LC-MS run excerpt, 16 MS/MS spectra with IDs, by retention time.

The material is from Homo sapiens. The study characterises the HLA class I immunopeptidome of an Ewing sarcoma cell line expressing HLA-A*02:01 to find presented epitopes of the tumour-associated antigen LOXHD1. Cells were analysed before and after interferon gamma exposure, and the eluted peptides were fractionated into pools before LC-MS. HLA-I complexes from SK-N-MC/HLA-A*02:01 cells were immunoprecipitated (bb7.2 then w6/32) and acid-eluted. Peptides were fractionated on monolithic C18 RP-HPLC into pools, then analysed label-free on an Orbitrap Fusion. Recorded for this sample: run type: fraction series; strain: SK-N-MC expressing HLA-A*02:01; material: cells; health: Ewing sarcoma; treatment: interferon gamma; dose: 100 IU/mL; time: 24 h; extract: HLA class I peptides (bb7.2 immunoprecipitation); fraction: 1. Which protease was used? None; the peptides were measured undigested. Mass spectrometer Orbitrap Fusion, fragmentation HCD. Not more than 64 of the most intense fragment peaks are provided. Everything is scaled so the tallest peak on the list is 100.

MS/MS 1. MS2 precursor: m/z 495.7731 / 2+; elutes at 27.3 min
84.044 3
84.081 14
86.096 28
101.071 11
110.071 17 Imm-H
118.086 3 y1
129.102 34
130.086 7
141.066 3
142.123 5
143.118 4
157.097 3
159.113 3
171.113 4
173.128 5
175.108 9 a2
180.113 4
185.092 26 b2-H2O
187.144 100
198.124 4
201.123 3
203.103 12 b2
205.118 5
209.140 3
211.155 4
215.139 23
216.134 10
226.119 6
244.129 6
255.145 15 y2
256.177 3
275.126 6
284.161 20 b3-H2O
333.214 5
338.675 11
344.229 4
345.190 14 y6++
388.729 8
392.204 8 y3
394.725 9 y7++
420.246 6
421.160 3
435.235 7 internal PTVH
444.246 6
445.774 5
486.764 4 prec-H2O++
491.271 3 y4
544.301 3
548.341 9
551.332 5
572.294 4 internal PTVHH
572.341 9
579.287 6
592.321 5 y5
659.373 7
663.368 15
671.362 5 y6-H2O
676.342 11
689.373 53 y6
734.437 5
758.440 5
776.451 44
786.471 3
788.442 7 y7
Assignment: TTVPTVHHV
Reliability: almost certain
Modifications: none
Calculated monoisotopic mass: 989.5294 Da
Backbone bonds with an ion: 7 of 8
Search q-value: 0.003
Protein: ERI1 exoribonuclease 2 (ERI2, A8K979)
Location: 382-390
Precursor neutral mass: 989.532 Da
Stretches of unproven order: none
Probably mixed in: TIIDKSKSV, charge 2, m/z 495.80; its peaks: y2 205.118, b2 215.139, y3 333.214, y4 420.246, y5 548.341, y6 663.368, y7 776.451, b7 786.471

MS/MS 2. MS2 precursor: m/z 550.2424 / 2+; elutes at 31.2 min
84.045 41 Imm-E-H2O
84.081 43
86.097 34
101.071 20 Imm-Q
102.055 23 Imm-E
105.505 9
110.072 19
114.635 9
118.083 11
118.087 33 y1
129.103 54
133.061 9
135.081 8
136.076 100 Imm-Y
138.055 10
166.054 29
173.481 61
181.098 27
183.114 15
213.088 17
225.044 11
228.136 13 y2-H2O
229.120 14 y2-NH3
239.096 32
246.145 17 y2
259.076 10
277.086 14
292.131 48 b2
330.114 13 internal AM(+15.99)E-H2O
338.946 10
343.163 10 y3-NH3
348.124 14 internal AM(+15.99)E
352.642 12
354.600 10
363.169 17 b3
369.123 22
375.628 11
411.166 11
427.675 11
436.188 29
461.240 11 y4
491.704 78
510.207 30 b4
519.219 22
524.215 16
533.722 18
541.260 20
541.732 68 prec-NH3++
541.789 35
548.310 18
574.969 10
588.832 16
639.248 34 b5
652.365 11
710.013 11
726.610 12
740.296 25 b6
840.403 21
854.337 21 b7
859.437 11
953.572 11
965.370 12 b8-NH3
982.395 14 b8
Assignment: YQAM(+15.99)ETNQV
Reliability: almost certain
Modifications: oxidation on M4
Calculated monoisotopic mass: 1098.4652 Da
Backbone bonds with an ion: 7 of 8
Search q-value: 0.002
Protein: Lamina-associated polypeptide 2, isoforms beta/gamma (TMPO, P42167)
Location: 431-439
Precursor neutral mass: 1098.470 Da
Stretches of unproven order: Y1-Q2

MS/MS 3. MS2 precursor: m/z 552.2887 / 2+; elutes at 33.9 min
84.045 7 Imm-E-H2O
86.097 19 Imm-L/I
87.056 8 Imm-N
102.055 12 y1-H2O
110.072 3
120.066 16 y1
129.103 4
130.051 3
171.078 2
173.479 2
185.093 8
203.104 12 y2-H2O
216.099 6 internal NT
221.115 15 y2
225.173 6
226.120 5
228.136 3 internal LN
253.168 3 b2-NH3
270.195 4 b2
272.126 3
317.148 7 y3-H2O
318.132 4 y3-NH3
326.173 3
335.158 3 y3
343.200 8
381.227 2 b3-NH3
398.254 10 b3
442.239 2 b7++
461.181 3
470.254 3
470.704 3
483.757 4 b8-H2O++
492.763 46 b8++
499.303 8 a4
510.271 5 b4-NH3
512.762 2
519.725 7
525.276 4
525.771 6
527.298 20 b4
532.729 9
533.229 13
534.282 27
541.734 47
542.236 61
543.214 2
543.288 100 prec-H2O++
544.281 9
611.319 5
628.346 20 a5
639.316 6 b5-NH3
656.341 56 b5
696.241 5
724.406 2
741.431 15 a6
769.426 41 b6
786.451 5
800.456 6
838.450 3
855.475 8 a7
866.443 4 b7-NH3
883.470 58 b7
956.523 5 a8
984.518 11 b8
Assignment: RLQEELNTT
Reliability: almost certain
Modifications: none
Calculated monoisotopic mass: 1102.5619 Da
Backbone bonds with an ion: 7 of 8
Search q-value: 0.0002
Protein: tRNA (32-2'-O)-methyltransferase regulator THADA (THADA, Q6YHU6)
Location: 121-129
Precursor neutral mass: 1102.563 Da
Stretches of unproven order: R1-L2

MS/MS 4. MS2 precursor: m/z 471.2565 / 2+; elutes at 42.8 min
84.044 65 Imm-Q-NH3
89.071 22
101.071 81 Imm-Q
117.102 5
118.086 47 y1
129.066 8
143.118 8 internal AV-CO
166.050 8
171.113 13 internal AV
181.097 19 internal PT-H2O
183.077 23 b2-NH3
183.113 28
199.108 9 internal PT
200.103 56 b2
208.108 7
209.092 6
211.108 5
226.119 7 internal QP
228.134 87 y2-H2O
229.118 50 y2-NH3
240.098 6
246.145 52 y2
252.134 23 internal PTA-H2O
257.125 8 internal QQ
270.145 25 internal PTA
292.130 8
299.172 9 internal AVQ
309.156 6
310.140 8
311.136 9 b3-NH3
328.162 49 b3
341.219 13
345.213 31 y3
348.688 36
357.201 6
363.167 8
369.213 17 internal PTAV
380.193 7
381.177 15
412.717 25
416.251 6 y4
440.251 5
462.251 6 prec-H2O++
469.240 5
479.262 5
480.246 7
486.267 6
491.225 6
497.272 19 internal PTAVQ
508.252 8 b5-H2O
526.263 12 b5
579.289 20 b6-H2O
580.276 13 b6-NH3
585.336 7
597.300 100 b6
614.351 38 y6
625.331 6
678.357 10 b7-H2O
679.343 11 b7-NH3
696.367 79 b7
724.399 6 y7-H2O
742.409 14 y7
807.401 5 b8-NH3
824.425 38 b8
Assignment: AQQPTAVQV
Reliability: almost certain
Modifications: none
Calculated monoisotopic mass: 940.4978 Da
Backbone bonds with an ion: 6 of 8
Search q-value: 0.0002
Protein: Nuclear transcription factor Y subunit gamma (NFYC, Q13952)
Location: 149-157
Precursor neutral mass: 940.498 Da
Stretches of unproven order: A1-Q2, P4-T5

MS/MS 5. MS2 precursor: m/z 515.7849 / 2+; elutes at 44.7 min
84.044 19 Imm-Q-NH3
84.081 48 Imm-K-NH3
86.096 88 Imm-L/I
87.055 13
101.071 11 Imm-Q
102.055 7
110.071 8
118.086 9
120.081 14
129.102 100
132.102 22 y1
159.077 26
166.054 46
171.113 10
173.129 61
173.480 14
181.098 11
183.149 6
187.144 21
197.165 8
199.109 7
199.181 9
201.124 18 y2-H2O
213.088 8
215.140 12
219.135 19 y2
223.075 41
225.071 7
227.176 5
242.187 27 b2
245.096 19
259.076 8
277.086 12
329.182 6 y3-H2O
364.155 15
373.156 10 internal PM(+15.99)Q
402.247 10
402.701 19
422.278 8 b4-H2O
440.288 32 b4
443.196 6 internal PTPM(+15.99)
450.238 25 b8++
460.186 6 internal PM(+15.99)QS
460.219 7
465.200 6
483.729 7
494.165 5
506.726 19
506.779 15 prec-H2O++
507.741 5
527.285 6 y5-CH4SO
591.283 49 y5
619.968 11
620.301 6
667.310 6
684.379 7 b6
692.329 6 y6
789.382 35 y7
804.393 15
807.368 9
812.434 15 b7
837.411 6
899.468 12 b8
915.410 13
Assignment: KLPTPM(+15.99)QSL
Reliability: almost certain
Modifications: oxidation on M6
Calculated monoisotopic mass: 1029.5529 Da
Backbone bonds with an ion: 6 of 8
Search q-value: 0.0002
Protein: KAT8 regulatory NSL complex subunit 3 (KANSL3, Q9P2N6)
Location: 784-792
Precursor neutral mass: 1029.555 Da
Stretches of unproven order: K1-L2, P5-M6

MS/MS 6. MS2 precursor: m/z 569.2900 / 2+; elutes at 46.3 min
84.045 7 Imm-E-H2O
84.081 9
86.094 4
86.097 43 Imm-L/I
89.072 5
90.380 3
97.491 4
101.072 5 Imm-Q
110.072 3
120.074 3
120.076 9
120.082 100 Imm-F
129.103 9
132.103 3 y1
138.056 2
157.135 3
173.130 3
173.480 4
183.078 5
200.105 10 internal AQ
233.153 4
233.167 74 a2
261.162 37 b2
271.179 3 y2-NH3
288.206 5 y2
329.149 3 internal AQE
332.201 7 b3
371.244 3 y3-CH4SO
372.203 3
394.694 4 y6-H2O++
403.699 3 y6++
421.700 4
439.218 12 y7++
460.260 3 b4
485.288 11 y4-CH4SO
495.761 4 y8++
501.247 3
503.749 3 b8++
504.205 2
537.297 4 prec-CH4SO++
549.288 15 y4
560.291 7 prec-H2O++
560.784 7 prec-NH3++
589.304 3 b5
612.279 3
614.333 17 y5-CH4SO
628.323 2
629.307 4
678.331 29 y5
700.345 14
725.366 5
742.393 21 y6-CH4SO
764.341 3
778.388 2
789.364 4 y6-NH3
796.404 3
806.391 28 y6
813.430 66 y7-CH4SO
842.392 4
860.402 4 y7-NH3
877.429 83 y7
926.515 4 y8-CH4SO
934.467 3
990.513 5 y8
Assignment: FLAQENM(+15.99)RL
Reliability: almost certain
Modifications: oxidation on M7
Calculated monoisotopic mass: 1136.5648 Da
Backbone bonds with an ion: 7 of 8
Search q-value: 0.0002
Protein: E3 ubiquitin-protein ligase BRE1A (RNF20, Q5VTR2)
Location: 224-232
Precursor neutral mass: 1136.565 Da
Stretches of unproven order: N6-M7

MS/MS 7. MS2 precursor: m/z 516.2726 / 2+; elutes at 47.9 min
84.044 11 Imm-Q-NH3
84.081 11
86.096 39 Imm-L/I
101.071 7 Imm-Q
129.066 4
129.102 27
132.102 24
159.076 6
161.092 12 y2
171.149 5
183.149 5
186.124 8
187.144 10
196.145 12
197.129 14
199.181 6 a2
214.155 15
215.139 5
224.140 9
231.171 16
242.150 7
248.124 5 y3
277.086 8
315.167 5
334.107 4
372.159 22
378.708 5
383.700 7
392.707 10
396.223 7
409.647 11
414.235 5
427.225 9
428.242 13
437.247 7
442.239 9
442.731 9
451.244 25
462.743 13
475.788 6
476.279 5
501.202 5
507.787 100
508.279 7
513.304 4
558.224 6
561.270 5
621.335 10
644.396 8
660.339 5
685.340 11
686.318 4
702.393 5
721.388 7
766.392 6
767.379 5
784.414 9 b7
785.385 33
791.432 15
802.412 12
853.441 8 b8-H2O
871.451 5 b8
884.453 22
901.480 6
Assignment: ILDQTNVSAA
Reliability: highly likely
Modifications: none
Calculated monoisotopic mass: 1030.5295 Da
Backbone bonds with an ion: 2 of 9
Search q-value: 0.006
Protein: Heterogeneous nuclear ribonucleoprotein U (HNRNPU, Q00839)
Location: 578-587
Precursor neutral mass: 1030.531 Da
Stretches of unproven order: I1-V7
Probably mixed in: QLM(+15.99)EGKVVL, charge 2, m/z 516.79; its peaks: y1 132.102, y2 231.171, b2 242.150, y6 644.396, y7 791.432, b7 802.412, b8 901.480

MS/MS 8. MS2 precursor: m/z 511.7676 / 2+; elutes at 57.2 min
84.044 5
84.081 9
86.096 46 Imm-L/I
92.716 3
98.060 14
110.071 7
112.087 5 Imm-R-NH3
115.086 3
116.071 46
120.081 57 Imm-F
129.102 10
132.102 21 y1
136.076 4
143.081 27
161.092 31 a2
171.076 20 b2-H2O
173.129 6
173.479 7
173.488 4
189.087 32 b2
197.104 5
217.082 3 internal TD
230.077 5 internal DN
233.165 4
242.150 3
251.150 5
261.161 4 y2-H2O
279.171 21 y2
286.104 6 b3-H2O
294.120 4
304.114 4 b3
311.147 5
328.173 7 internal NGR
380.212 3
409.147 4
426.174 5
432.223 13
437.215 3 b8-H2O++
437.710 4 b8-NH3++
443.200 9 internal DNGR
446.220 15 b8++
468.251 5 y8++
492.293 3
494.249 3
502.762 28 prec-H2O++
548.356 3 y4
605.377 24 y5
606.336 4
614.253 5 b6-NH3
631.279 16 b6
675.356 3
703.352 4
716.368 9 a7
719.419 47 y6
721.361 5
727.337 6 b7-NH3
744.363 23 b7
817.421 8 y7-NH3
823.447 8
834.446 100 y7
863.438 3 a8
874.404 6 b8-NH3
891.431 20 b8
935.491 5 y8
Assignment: STDNGRIFL
Reliability: almost certain
Modifications: none
Calculated monoisotopic mass: 1021.5193 Da
Backbone bonds with an ion: 8 of 8
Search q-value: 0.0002
Protein: Nuclear pore complex protein Nup155 (NUP155, O75694)
Location: 220-228
Precursor neutral mass: 1021.521 Da
Stretches of unproven order: none

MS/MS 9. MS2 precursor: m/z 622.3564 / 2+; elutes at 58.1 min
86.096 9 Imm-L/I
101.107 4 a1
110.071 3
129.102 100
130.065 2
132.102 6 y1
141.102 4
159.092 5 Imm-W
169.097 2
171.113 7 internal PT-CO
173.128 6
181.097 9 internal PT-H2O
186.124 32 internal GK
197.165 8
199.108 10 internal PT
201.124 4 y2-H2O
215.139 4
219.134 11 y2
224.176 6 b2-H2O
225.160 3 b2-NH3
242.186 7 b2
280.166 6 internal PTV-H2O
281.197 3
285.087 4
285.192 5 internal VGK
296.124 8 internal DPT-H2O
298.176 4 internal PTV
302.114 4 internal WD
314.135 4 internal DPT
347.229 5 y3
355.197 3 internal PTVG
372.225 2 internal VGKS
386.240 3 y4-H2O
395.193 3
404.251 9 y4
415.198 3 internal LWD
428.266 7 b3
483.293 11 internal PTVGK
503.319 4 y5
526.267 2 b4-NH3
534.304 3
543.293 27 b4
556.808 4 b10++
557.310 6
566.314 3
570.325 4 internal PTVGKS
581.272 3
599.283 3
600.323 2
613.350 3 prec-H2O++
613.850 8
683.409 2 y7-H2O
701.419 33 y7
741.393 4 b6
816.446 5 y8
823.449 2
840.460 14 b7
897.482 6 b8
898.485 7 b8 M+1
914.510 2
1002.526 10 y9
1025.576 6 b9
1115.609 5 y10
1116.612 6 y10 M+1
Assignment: KLWDPTVGKSL
Reliability: almost certain
Modifications: none
Calculated monoisotopic mass: 1242.6972 Da
Backbone bonds with an ion: 9 of 10
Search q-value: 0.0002
Protein: Peroxisomal targeting signal 2 receptor (PEX7, O00628)
Location: 138-148
Precursor neutral mass: 1242.698 Da
Stretches of unproven order: P5-T6

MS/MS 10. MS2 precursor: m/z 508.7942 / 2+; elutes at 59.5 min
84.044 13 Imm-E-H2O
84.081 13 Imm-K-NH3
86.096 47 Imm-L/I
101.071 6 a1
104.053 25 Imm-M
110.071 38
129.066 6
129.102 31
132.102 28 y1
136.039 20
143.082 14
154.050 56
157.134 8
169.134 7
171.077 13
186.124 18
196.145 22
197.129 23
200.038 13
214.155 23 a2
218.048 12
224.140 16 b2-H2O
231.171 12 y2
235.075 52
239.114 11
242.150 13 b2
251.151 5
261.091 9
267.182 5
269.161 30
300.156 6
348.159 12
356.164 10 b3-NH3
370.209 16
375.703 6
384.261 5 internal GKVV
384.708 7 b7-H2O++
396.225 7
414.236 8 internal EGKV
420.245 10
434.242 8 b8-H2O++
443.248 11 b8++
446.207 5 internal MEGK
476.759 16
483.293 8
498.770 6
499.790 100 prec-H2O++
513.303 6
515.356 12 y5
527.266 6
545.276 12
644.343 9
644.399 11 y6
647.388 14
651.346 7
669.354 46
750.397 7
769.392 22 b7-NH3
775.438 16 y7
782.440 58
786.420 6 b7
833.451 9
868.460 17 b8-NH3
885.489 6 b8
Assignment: QLMEGKVVL
Reliability: almost certain
Modifications: none
Calculated monoisotopic mass: 1015.5736 Da
Backbone bonds with an ion: 5 of 8
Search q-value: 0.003
Protein: Small subunit processome component 20 homolog (UTP20, O75691)
Location: 1596-1604
Precursor neutral mass: 1015.574 Da
Stretches of unproven order: Q1-L2, G5-V7
Probably mixed in: SM(+15.99)LGEITHL, charge 2, m/z 508.76; its peaks: b2 235.075, y2 269.161, b3 348.159, y3 370.209, y4 483.293, y6 669.354, y7 782.440

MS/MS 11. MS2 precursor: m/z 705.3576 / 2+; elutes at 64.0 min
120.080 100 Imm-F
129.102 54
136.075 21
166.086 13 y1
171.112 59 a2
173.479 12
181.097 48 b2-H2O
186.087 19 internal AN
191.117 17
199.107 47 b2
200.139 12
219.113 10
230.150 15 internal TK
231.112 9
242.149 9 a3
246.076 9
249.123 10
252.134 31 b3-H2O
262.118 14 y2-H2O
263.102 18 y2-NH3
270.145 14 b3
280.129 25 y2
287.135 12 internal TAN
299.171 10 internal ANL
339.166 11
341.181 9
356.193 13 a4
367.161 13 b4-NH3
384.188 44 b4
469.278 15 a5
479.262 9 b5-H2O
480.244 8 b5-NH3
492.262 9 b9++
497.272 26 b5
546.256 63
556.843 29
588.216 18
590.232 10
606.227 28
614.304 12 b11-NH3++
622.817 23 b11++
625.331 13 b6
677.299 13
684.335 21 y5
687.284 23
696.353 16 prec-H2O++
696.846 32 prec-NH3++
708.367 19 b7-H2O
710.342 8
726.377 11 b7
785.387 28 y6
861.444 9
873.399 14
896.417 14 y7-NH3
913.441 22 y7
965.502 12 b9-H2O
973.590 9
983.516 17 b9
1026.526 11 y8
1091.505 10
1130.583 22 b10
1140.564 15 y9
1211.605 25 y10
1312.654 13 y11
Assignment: PTANLQTKEFNF
Reliability: almost certain
Modifications: none
Calculated monoisotopic mass: 1408.6987 Da
Backbone bonds with an ion: 10 of 11
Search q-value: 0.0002
Protein: Importin subunit alpha-4 (KPNA3, O00505)
Location: 510-521
Precursor neutral mass: 1408.701 Da
Stretches of unproven order: K8-E9

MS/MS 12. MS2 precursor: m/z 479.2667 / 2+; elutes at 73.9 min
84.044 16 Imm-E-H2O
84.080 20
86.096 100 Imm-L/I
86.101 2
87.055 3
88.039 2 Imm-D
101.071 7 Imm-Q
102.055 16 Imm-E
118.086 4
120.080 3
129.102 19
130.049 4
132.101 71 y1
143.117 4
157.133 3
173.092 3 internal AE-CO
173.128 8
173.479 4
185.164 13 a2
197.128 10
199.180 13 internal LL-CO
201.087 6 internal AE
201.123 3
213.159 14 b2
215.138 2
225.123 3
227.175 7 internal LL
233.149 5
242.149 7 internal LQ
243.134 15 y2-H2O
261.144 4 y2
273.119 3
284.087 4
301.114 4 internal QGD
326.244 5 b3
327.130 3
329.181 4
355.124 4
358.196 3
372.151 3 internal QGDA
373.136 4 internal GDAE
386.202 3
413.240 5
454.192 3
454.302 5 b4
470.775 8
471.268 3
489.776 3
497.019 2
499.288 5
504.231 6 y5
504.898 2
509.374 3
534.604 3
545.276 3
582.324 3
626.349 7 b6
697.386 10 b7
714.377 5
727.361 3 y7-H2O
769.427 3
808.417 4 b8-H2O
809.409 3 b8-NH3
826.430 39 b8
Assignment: VLLQGDAEL
Reliability: almost certain
Modifications: none
Calculated monoisotopic mass: 956.5179 Da
Backbone bonds with an ion: 6 of 8
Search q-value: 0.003
Protein: Transcriptional-regulating factor 1 (TRERF1, Q96PN7)
Location: 1192-1200
Precursor neutral mass: 956.519 Da
Stretches of unproven order: V1-L2, G5-D6

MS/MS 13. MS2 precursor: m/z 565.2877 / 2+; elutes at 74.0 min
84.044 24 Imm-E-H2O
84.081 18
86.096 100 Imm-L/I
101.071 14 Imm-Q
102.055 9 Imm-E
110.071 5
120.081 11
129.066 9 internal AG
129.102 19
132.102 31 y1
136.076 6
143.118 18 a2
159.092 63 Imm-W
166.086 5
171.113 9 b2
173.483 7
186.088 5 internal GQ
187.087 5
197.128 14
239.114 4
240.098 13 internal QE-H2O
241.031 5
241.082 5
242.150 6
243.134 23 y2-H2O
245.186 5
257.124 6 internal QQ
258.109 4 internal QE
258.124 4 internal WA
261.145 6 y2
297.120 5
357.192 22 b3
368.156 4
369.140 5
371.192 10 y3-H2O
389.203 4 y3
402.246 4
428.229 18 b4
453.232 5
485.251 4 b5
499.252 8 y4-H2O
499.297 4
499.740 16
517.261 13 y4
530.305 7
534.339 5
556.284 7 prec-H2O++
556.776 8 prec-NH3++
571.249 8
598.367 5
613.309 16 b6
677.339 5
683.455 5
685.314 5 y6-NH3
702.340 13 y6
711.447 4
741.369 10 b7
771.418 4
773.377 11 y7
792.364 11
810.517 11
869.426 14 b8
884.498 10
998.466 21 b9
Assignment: GLWAGQQQEL
Reliability: almost certain
Modifications: none
Calculated monoisotopic mass: 1128.5564 Da
Backbone bonds with an ion: 8 of 9
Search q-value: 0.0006
Precursor neutral mass: 1128.561 Da
Stretches of unproven order: G1-L2

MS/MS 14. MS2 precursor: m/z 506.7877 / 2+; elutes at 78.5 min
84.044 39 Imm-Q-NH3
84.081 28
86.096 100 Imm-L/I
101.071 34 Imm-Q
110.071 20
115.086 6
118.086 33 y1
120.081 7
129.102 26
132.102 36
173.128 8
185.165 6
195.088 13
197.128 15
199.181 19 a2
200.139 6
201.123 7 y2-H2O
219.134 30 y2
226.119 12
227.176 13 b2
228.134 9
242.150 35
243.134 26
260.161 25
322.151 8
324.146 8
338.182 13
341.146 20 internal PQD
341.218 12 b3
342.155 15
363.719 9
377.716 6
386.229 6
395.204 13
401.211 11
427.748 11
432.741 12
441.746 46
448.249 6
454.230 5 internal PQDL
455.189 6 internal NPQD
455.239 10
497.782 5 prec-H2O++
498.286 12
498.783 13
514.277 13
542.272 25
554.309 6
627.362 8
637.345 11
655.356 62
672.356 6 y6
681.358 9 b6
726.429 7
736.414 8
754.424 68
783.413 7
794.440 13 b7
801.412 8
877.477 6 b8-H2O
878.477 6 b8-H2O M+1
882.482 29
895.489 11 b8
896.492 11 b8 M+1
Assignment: IINPQDLTV
Reliability: almost certain
Modifications: none
Calculated monoisotopic mass: 1011.5601 Da
Backbone bonds with an ion: 5 of 8
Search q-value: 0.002
Protein: Transcription factor TFIIIB component B'' homolog (BDP1, A6H8Y1)
Location: 2262-2270
Precursor neutral mass: 1011.561 Da
Stretches of unproven order: P4-D6

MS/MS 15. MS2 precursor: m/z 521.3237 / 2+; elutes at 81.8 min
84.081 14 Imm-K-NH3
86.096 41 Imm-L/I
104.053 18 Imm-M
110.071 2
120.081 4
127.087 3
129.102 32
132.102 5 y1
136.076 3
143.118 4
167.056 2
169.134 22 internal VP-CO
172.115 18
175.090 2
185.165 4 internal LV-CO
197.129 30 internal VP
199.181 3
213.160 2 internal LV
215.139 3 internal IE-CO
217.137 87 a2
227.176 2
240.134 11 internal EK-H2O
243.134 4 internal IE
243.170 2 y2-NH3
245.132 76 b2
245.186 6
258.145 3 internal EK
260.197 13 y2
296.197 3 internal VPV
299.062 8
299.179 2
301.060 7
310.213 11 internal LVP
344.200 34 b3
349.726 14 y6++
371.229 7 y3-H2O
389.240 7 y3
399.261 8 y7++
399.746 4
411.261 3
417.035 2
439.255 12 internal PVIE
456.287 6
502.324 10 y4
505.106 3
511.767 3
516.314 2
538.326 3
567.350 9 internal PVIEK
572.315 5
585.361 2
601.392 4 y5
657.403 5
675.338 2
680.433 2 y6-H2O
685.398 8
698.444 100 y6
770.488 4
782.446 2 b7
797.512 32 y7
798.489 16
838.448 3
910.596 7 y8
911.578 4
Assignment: MLVPVIEKL
Reliability: almost certain
Modifications: none
Calculated monoisotopic mass: 1040.6304 Da
Backbone bonds with an ion: 8 of 8
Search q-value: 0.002
Protein: WD repeat-containing protein 3 (WDR3, Q9UNX4)
Location: 872-880
Precursor neutral mass: 1040.633 Da
Stretches of unproven order: none

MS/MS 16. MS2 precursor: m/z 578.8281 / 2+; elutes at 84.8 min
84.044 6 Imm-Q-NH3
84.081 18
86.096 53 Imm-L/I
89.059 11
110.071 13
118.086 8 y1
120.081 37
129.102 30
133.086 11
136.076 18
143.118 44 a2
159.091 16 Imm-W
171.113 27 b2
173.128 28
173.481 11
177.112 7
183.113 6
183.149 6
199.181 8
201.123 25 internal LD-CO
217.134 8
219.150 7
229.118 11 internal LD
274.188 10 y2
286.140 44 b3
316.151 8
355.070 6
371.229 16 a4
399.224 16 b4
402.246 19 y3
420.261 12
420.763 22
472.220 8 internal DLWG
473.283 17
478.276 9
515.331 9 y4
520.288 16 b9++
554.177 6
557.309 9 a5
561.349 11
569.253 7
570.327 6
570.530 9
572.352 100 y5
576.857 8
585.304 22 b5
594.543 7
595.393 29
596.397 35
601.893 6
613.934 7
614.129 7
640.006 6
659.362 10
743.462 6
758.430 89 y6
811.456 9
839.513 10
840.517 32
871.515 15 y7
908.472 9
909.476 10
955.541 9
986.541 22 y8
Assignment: GLDLWGIQRV
Reliability: almost certain
Modifications: none
Calculated monoisotopic mass: 1155.6400 Da
Backbone bonds with an ion: 8 of 9
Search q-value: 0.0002
Protein: Polyamine-transporting ATPase 13A3 (ATP13A3, Q9H7F0)
Location: 507-516
Precursor neutral mass: 1155.642 Da
Stretches of unproven order: G1-L2